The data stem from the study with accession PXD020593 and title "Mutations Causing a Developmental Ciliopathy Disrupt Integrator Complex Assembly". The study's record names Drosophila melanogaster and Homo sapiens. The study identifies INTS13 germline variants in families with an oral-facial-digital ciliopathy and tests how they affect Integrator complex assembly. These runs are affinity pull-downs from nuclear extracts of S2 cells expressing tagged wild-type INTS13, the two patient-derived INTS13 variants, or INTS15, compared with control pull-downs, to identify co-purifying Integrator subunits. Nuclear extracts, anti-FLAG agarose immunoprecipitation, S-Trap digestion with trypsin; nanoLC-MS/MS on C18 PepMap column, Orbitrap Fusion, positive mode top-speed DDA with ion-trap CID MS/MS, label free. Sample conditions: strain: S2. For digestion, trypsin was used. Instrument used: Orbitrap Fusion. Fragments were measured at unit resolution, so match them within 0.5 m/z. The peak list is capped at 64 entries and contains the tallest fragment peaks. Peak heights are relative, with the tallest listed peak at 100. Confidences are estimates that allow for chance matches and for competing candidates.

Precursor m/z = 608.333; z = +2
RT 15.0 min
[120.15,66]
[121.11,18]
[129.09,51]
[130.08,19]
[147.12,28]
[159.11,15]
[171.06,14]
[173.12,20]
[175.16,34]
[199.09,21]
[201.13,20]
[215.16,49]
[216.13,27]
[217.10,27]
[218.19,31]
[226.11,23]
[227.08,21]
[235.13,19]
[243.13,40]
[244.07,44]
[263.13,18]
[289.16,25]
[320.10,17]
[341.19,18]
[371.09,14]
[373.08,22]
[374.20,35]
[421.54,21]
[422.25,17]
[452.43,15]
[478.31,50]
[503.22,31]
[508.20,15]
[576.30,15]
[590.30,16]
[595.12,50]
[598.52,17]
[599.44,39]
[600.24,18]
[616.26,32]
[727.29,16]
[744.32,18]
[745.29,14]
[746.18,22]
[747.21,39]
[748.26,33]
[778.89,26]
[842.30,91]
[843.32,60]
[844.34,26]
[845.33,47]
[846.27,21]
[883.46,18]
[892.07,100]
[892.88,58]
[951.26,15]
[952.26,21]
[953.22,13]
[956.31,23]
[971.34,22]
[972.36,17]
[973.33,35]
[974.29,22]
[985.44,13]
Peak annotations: [(129.09, "y1-H2O"), (147.12, "y1"), (201.13, "y2-NH3"), (215.16, "a2"), (218.19, "y2"), (243.13, "b2"), (371.09, "b3"), (374.20, "y4"), (503.22, "y5"), (599.44, "p-H2O++"), (616.26, "y6"), (727.29, "y7-NH3"), (744.32, "y7"), (842.30, "b7"), (843.32, "b7 13C"), (845.33, "y8"), (846.27, "y8 13C"), (973.33, "y9"), (974.29, "y9 13C")]
Ranking:
  LEQTQLEGVAK - 99%
PTMs: none | Elemental formula: C52H90N14O19 | Intensity explained: 37% | Backbone bonds with an ion: 8 of 10 | Measured neutral mass: 1214.651 Da | Order not shown by the fragments: L1-E2, G8-V9